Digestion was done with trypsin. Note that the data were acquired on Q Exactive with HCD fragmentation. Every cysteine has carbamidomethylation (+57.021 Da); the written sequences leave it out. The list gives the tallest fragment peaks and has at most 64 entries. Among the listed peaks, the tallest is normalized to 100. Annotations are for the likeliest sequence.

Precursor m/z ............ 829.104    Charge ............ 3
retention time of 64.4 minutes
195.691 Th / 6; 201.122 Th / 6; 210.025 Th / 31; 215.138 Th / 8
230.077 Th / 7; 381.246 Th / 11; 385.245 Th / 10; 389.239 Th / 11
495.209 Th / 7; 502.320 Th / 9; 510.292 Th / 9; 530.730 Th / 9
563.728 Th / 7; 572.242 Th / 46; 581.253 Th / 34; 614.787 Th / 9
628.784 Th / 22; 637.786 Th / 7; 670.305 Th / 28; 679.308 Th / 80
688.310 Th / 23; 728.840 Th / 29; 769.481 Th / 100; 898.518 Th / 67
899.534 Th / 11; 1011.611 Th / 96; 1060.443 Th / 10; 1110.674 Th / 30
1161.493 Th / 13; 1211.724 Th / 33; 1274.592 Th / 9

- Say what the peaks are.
  - 389.239: y3+
- 502.320: y4+
- 769.481: y7+
- 385.245: y7++
- 898.518: y8+
- 1011.611: y9+
- 1110.674: y10+
- 1211.724: y11+
- 230.077: b2+
- 495.209: b9++
- 1060.443: b10+
- 530.730: b10++
- 1161.493: b11+
- 581.253: b11++
- 1274.592: b12+
- 637.786: b12++
- 688.310: b13++
- 572.242: b11-H2O++
- 628.784: b12-H2O++
- 679.308: b13-H2O++
- 728.840: b14-H2O++
- 201.122: internal TV
- 215.138: internal TL

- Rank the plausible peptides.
  NDGGVRENM(ox)ATLTVLEPAVIIEK [99%]

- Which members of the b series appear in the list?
  b2, b9, b10, b11, b12 and b13.

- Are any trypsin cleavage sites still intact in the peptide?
  missed=1; after R6.

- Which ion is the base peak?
  It is y7+ at m/z 769.481: the last 7 residues (PAVIIEK), charge 1+.